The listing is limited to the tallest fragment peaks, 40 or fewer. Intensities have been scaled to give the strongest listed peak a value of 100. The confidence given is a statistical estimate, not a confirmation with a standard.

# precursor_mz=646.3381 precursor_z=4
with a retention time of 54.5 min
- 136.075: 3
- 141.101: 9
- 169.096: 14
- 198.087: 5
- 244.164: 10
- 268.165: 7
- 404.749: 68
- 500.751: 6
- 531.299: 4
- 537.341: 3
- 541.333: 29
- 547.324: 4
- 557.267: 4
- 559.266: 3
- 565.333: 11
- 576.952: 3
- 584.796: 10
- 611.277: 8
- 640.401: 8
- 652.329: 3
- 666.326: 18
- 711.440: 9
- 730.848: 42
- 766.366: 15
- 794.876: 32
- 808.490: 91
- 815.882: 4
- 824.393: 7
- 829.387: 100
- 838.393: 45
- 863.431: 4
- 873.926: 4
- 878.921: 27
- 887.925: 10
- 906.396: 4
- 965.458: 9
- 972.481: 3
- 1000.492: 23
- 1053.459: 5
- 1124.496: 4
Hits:
#1 RQSVAYSAHPAYEAGSVPAVPSLPK, 99%
Modifications: none | Error: -2.2 ppm | Matched intensity: 89% | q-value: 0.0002
Assigned peaks:
- 136.075: 3 = Y immonium
- 141.101: 9 = int(PA-CO)
- 169.096: 14 = int(PA)
- 198.087: 5 = n/a
- 244.164: 10 = y2
- 268.165: 7 = int(VPA)
- 404.749: 68 = y8(2+)
- 500.751: 6 = b9(2+)
- 531.299: 4 = n/a
- 537.341: 3 = n/a
- 541.333: 29 = y5
- 547.324: 4 = n/a
- 557.267: 4 = n/a
- 559.266: 3 = b16(3+)
- 565.333: 11 = int(PAVPSL)
- 576.952: 3 = n/a
- 584.796: 10 = b11(2+)
- 611.277: 8 = n/a
- 640.401: 8 = y6
- 652.329: 3 = n/a
- 666.326: 18 = b12(2+)
- 711.440: 9 = y7
- 730.848: 42 = b13(2+)
- 766.366: 15 = b14(2+)
- 794.876: 32 = b15(2+)
- 808.490: 91 = y8
- 815.882: 4 = n/a
- 824.393: 7 = n/a
- 829.387: 100 = b16-H2O(2+)
- 838.393: 45 = b16(2+)
- 863.431: 4 = b8
- 873.926: 4 = n/a
- 878.921: 27 = b17-H2O(2+)
- 887.925: 10 = b17(2+)
- 906.396: 4 = n/a
- 965.458: 9 = n/a
- 972.481: 3 = n/a
- 1000.492: 23 = b9
- 1053.459: 5 = n/a
- 1124.496: 4 = n/a

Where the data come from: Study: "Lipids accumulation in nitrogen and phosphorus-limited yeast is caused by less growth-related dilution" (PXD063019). Species listed for the study: Yarrowia lipolytica and Rhodotorula toruloides. The sample: strain: IFO0880; material: cells; method: label-free data-dependent acquisition, Orbitrap Fusion Lumos. The peptides result from digestion with trypsin. Fragmentation was carried out by HCD.